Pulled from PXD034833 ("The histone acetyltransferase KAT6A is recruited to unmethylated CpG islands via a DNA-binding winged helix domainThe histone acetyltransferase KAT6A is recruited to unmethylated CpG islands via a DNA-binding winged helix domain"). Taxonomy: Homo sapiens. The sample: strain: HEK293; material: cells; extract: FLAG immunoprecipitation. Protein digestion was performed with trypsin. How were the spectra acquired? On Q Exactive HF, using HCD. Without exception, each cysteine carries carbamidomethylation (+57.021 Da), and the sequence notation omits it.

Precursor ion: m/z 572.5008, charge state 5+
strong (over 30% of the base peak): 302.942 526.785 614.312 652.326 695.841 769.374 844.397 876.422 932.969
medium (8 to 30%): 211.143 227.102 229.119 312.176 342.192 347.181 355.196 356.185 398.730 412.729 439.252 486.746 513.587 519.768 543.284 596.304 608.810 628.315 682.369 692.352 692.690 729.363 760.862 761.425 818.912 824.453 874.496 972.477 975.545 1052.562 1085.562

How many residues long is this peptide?
Residues: 26.

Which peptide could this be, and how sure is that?
AVPEKSTAPLLDVFSSMLKDTTSQHR
ID confidence: 99%

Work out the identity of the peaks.
769.37,y(13)²⁺
695.84,y(12)²⁺
876.42,y(15)²⁺
932.97,y(16)²⁺
614.31,int. PEKSTA
652.33,y(11)²⁺
844.40,y(7)
972.48,y(8)
818.91,y(14)²⁺
729.36,y(6)
543.28,y(9)²⁺
1085.56,y(9)
355.20,int. PEK
439.25,int. PLLD
692.69,y(18)³⁺ M+1
628.32,y(5)
211.14,int. PL
608.81,y(10)²⁺
356.19,y(6)-H2O²⁺
312.18,y(2)
692.35,y(18)³⁺
229.12,int. LD
486.75,y(8)²⁺
227.10,int. PE
760.86,y(13)-NH3²⁺

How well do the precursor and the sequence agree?
theoretical_mz=572.5002; error=+1.1 ppm.

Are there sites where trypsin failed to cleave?
The count is 2, after K5 and K19.

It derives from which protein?
Death-inducer obliterator 1 (DIDO1, Q9BTC0), residues 820 to 845.

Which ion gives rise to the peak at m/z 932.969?
Ion: y(16)²⁺. m/z: 932.969. Corresponds to the last 16 residues (LDVFSSMLKDTTSQHR), charge 2+.